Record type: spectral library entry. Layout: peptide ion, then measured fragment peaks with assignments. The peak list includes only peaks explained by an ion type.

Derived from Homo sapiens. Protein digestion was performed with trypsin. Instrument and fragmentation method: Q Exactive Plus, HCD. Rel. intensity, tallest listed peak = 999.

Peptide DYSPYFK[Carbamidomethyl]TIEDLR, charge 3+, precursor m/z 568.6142
x=120.081 y=709 [F immonium]
x=136.076 y=594 [Y immonium]
x=175.119 y=244 [y1]
x=233.129 y=151 [PY-CO internal]
x=251.103 y=999 [a2]
x=261.123 y=115 [PY internal]
x=279.098 y=258 [b2]
x=288.203 y=707 [y2]
x=645.356 y=58 [y5]
x=669.857 y=161 [y10^2]
x=713.378 y=67 [y11^2]
x=746.402 y=253 [y6]
x=931.521 y=146 [y7]
x=1078.582 y=54 [y8]
Posterior probability: 0.90

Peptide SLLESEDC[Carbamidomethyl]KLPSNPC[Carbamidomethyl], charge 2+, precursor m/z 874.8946
x=133.043 y=16 [C(cam) immonium]
x=173.128 y=149 [a2]
x=179.048 y=176 [y1]
x=201.123 y=243 [b2]
x=215.138 y=25 [LE-CO internal]
x=243.134 y=74 [LE internal]
x=276.101 y=999 [y2]
x=281.124 y=26 [PSN-H2O internal]
x=289.132 y=21 [C[Carbamidomethyl]K internal]
x=299.135 y=55 [PSN internal]
x=314.207 y=75 [b3]
x=330.166 y=29 [LES internal]
x=390.144 y=58 [y3]
x=443.250 y=34 [b4]
x=557.202 y=16 [y5-NH3]
x=574.229 y=168 [y5]
x=687.314 y=31 [y6]
x=774.351 y=16 [b7]
x=975.436 y=42 [y8]
x=1062.483 y=58 [b9]
x=1090.472 y=28 [y9]
x=1157.551 y=51 [b10-H2O]
x=1175.562 y=145 [b10]
x=1306.544 y=49 [y11]
x=1435.579 y=22 [y12]
x=1473.690 y=51 [b13]
Posterior probability: 0.99